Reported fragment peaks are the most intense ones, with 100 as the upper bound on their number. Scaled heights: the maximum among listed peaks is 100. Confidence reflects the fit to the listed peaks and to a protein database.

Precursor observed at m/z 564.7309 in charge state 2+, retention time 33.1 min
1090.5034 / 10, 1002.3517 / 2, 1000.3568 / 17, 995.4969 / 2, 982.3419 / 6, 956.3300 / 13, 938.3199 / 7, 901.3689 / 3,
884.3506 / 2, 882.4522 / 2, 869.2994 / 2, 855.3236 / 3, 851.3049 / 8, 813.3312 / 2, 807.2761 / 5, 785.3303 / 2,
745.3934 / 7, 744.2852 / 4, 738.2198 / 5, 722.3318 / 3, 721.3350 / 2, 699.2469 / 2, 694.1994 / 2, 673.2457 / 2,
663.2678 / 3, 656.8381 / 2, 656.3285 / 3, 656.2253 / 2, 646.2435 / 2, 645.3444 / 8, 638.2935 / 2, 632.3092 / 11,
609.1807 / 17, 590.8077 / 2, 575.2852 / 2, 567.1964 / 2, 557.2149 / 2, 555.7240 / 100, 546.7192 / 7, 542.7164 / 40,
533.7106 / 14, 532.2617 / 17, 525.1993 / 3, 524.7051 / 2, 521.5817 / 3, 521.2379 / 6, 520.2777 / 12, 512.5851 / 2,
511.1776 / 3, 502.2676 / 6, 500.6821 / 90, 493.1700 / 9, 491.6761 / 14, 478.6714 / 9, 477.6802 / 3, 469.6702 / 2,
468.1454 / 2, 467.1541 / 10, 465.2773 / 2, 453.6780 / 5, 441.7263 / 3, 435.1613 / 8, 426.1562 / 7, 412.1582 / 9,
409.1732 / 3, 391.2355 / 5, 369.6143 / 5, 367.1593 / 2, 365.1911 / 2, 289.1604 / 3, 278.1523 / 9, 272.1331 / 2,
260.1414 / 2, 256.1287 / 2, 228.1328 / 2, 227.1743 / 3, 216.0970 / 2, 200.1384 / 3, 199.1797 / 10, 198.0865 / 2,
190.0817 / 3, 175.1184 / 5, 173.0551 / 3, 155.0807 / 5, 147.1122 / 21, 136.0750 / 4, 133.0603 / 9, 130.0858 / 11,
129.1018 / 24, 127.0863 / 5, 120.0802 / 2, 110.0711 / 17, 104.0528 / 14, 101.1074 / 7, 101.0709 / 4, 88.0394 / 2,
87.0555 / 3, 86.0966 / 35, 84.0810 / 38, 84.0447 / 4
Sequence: GPTEADELMK with a calcium ion in place of two protons (+37.947 Da) (unlocalised) - 90%
Species: Homo sapiens
Interpreted peaks: y1 (147.1122), y2 (278.1523), y3 (391.2355), y4 (520.2777), y5 (673.2457), y6 (744.2852), b2 (155.0807), b3 (256.1287), b6 (609.1807), b7 (738.2198), b8 (851.3049), b9 (982.3419), y1-H2O (129.1018), y1-NH3 (130.0858), y2-H2O (260.1414), y4-H2O (502.2676), y5-NH3 (656.2253), y7-H2O (855.3236), b4-H2O (367.1593), a2 (127.0863), a3 (228.1328), prec-H2O 2+ (555.7240), immonium E-H2O (84.0447), immonium K-NH3 (84.0810), immonium L/I (86.0966), immonium K (101.1074), immonium M (104.0528)

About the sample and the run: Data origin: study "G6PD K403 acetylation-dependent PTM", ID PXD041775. Organism: Homo sapiens. Sample conditions: strain: HEK293T; material: immunoprecipitated Flag-tagged G6PD (gel band); extract: anti-Flag immunoprecipitation, in-gel tryptic digest. Protease used: trypsin. Fragmentation by HCD; spectra measured on Q Exactive.